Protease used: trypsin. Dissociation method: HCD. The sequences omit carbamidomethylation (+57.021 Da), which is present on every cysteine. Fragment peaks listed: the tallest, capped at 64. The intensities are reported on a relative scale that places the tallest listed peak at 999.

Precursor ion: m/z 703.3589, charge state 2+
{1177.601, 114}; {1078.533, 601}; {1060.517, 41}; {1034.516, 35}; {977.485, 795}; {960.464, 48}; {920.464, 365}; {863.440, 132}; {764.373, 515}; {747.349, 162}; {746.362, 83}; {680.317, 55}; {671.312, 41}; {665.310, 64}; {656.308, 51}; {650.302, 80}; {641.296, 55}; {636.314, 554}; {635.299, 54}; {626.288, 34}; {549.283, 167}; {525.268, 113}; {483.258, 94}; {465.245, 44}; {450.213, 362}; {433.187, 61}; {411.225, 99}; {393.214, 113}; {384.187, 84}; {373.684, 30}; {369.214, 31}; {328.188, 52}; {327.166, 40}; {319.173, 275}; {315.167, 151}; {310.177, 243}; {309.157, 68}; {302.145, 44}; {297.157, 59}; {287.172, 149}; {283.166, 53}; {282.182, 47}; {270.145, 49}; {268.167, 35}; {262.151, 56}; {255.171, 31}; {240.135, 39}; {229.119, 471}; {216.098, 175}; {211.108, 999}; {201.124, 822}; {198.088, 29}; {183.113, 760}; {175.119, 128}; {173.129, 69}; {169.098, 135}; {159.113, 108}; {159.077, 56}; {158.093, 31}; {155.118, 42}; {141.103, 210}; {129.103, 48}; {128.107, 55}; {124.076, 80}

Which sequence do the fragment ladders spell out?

The precursor appears at m/z 703.3589 with charge 2+; its neutral mass is 1404.703 Da.

The y ladder begins at 19.018 (water plus a proton) and is read from the C-terminus:
y1 175.119: +156.101 = R
y2 262.151: +87.032 = S
y3 319.173: +57.022 = G
y4 450.213: +131.040 = M
y5 549.283: +99.070 = V
y6 636.314: +87.031 = S
y7 764.373: +128.059 = Q
y8 863.440: +99.067 = V
y9 920.464: +57.024 = G
y10 977.485: +57.021 = G
y11 1078.533: +101.048 = T
y12 1177.601: +99.068 = V
Remainder from the last y ion to MH+: 228.11 = a gap that fits D + L/I, or E + V, or M + P (order open)

b ladder from the N-terminus, baseline proton = 1.007:
b2 229.119: +228.112 = a gap that fits D + L/I, or E + V, or M + P (order open)
b3 328.188: +99.069 = V

Result: {228.112}VTGGVQSVMGSR, incomplete where a mass is shown.

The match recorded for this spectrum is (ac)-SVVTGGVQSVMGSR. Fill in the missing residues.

(ac)-SV accounts for the 228.112 gap (calc. 228.111).
Total: 1404.703 Da calculated, 1404.703 Da from the precursor.

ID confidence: 0.99
Ions assigned:
y1-NH3+	158.093
internal TG	159.077
y1+	175.119
internal QS-H2O	198.088
a2+	201.124
b2-H2O+	211.108
internal QS	216.098
b2+	229.119
y2+	262.151
internal VQS-H2O	297.157
y3-NH3+	302.145
b3-H2O+	310.177
internal VQS	315.167
y3+	319.173
b3+	328.188
y7-H2O++	373.684
b4-H2O+	411.225
y4-NH3+	433.187
y4+	450.213
b6-H2O+	525.268
y5+	549.283
y6+	636.314
y7-H2O+	746.362
y7-NH3+	747.349
y7+	764.373
y8+	863.440
y9+	920.464
y10-NH3+	960.464
y10+	977.485
y11-H2O+	1060.517
y11+	1078.533
y12+	1177.601